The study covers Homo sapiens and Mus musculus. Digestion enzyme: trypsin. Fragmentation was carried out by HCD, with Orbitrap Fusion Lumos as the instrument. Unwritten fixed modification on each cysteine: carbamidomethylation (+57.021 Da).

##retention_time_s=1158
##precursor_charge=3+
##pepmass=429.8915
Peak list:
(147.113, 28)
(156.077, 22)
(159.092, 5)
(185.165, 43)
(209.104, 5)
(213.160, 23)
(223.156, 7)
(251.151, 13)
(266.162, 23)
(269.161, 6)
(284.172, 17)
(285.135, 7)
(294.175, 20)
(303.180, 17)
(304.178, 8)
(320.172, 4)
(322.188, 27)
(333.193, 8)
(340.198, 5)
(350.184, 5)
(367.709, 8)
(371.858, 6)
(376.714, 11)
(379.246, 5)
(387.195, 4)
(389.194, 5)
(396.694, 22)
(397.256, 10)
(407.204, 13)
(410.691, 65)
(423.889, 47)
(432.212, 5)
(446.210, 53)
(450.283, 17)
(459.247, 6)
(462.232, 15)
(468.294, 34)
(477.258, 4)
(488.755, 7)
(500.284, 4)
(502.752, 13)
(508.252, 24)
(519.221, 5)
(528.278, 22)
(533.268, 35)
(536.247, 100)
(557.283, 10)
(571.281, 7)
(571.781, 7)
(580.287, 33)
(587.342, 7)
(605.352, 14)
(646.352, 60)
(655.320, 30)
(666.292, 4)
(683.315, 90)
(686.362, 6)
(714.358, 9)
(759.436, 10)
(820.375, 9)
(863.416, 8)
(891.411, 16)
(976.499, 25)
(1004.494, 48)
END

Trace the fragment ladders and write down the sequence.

Precursor: m/z 429.8915; charge: 3+; neutral mass: 1286.653 Da.

The y ladder begins at 19.018 (water plus a proton) and is read from the C-terminus:
y1 147.113: +128.095 = K
y2 284.172: +137.059 = H
y3 397.256: +113.084 = L/I
y4 468.294: +71.038 = A
y5 605.352: +137.058 = H
Delta (MH+ - last y): 682.31 = a gap, left open

Here is the b series, read from the N-terminus and starting from a proton (1.007):
b2 320.172: +319.165 = tentatively R + Y, order unknown
b3 407.204: +87.032 = S
b4 536.247: +129.043 = E
b5 683.315: +147.068 = F
b6 820.375: +137.060 = H
b7 891.411: +71.036 = A
b8 1004.494: +113.083 = L/I
Beyond the last b ion, up to the whole peptide (MH+, less water): 265.16 = tentatively H + K, order unknown

The steps fix <319.165>SEFHALHK, where a mass stands for residues that they leave open. Mass does not tell L from I, so L stands for either.

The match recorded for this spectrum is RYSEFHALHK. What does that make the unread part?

319.165 = RY (calculated 319.164)
Total: 1286.652 Da calculated, 1286.653 Da from the precursor.

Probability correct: 99%
Explained peaks: y1 at 147.113, HA internal at 209.104, LH-CO internal at 223.156, LH internal at 251.151, y2-H2O at 266.162, y2 at 284.172, FH internal at 285.135, y5++ at 303.180, b2 at 320.172, HAL internal at 322.188, y6++ at 376.714, y3-H2O at 379.246, b3-H2O at 389.194, y3 at 397.256, b3 at 407.204, b6++ at 410.691, precursor-H2O+++ at 423.889, b7++ at 446.210, y4-H2O at 450.283, HALH internal at 459.247, y4 at 468.294, b8++ at 502.752, a4 at 508.252, b4-NH3 at 519.221, b4 at 536.247, y9-H2O++ at 557.283, b9++ at 571.281, b9++ isotope at 571.781, y5 at 605.352, a5 at 655.320, b5-NH3 at 666.292, b5 at 683.315, b6 at 820.375, a7 at 863.416, b7 at 891.411, a8 at 976.499, b8 at 1004.494
Another precursor seems to contribute: VLIASNNK, 2+, precursor 429.76. Ions: b2 at 213.160, y4 at 462.232, y5 at 533.268, y6 at 646.352, y7 at 759.436